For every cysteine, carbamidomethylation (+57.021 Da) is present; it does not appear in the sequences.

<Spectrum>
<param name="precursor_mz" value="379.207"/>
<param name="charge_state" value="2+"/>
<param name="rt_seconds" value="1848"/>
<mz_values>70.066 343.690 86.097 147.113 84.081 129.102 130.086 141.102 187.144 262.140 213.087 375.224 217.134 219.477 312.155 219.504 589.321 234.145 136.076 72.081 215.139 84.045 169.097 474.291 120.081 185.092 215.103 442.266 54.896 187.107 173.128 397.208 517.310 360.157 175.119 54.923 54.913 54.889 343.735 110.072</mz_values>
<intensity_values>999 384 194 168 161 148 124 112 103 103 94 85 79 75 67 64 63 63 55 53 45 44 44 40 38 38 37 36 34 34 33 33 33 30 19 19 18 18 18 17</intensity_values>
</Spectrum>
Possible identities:
  APDVLDK	near certain
Calculated mass: 756.4018 Da | Explained intensity: 77% | Cleavages seen: 6 of 6 | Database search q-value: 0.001 | Protein's organism: Drosophila melanogaster | Order not shown by the fragments: none
Matched peaks: P immonium (70.07); V immonium (72.08); K-NH3 immonium (84.08); L/I immonium (86.10); y1-H2O (129.10); y1-NH3 (130.09); a2 (141.10); y1 (147.11); b2 (169.10); internal PD-CO (185.09); internal DV-CO (187.11); internal PD (213.09); internal DV (215.10); y2 (262.14); internal PDV (312.16); y6++ (343.69); y3 (375.22); y4 (474.29); y5 (589.32)

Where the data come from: The material is from Drosophila melanogaster. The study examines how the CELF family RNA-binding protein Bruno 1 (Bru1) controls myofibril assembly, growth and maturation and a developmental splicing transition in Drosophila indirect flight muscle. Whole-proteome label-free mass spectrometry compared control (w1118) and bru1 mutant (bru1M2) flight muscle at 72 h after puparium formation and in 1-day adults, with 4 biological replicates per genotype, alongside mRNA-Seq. Sample conditions: material: flight muscle. Proteins were proteolysed with trypsin. Spectra were acquired by HCD fragmentation; the instrument was Q Exactive HF.